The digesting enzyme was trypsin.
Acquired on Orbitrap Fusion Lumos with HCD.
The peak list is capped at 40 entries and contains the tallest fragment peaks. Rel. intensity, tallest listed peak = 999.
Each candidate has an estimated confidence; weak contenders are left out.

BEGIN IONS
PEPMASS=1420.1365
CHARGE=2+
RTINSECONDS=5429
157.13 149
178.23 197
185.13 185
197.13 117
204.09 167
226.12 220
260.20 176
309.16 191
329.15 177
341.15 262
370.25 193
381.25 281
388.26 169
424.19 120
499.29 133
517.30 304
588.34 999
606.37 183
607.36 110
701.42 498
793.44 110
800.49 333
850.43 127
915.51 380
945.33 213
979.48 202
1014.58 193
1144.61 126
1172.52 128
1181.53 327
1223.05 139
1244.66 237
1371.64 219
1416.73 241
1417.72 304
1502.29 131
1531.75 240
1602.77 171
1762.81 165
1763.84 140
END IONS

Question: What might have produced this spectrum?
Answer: ALLT[+79.9663]PQDEEC[+57.0215]ADGDTEVDVIAEQLK
Posterior probability: 99%
Runners-up: none

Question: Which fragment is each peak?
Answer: 588.34 = y5+, 701.42 = y6+, 915.51 = y8+, 800.49 = y7+, 1417.72 = y13+ M+1, 517.30 = y4+, 381.25 = b4-H3PO4+, 341.15 = int PQD, 1416.73 = y13+, 1531.75 = y14+, 1244.66 = y11+, 226.12 = int PQ, 979.48 = b9-H3PO4+, 370.25 = y3-H2O+, 1014.58 = y9+, 185.13 = b2+, 606.37 = b6-H3PO4+, 329.15 = int AEQ, 260.20 = y2+, 1602.77 = y15+, 388.26 = y3+, 1762.81 = y16+, 157.13 = a2+, 499.29 = y4-H2O+, 1172.52 = y21-NH3++, 850.43 = b8-H3PO4+

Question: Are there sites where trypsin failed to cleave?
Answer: No missed sites.

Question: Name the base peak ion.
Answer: That peak, m/z 588.34, is y5+: the last 5 residues (AEQLK), charge 1+.

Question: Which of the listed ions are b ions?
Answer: b2.